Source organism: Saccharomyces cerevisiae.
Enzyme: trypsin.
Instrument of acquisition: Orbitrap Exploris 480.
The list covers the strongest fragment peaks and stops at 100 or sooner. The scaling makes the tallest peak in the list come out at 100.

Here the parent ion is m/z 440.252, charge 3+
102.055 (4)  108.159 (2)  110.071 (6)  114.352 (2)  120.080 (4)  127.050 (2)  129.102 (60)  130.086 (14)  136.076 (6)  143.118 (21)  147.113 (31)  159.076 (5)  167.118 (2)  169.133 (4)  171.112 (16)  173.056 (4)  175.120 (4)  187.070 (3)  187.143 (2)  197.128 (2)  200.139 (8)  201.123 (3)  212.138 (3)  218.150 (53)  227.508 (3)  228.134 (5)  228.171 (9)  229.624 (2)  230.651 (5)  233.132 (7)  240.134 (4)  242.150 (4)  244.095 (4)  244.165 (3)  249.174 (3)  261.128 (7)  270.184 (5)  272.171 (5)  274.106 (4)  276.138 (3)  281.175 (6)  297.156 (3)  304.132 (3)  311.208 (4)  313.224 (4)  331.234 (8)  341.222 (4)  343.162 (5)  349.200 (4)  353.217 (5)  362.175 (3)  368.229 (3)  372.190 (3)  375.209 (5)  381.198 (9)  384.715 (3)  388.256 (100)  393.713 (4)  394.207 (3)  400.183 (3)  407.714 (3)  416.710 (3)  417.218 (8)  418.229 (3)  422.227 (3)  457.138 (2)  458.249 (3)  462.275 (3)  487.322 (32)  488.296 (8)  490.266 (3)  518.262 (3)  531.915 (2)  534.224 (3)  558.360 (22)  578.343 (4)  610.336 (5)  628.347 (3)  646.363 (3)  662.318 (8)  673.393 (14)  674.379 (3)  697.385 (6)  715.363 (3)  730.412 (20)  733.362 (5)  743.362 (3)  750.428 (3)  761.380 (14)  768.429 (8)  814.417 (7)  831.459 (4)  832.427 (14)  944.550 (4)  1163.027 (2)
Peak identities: {"147.113": "y1 +K", "218.150": "y2 +A", "331.234": "y3 +I", "388.256": "y4 +G", "487.322": "y5 +V", "244.165": "y5²⁺", "558.360": "y6 +A", "673.393": "y7 +D", "730.412": "y8 +G", "831.459": "y9 +T", "944.550": "y10 +L", "610.336": "y12²⁺ +KM(+15.99)", "228.171": "b2 +VK", "375.209": "b3 +M(+15.99)", "488.296": "b4 +L", "646.363": "b6 +TG", "761.380": "b7 +D", "381.198": "b7²⁺", "832.427": "b8 +A", "416.710": "b8²⁺", "129.102": "y1-H2O", "130.086": "y1-NH3", "200.139": "y2-H2O", "201.123": "y2-NH3", "313.224": "y3-H2O", "578.343": "y12-CH4SO²⁺", "311.208": "b3-CH4SO", "628.347": "b6-H2O", "697.385": "b7-CH4SO", "743.362": "b7-H2O", "372.190": "b7-H2O²⁺", "768.429": "b8-CH4SO", "814.417": "b8-H2O", "407.714": "b8-H2O²⁺", "143.118": "int. AV-CO", "159.076": "int. TG", "171.112": "int. AV", "173.056": "int. GD", "187.070": "int. DA", "228.134": "int. AVG", "233.132": "int. M(+15.99)L-CO", "242.150": "int. GIA", "244.095": "int. GDA", "261.128": "int. M(+15.99)L", "270.184": "int. VGI", "274.106": "int. TGD", "276.138": "int. KM(+15.99)", "341.222": "int. AVGI", "343.162": "int. GDAV", "362.175": "int. M(+15.99)LT"}
Sequences that fit:
- VKM(+15.99)LTGDAVGIAK | 99%
Modified residues: oxidation on M3
Chemical formula: C57H103N15O18S
Protein match: Plasma membrane ATPase 1 (PMA1, P05030)
Residues: 554-566
Measured neutral mass: 1317.734 Da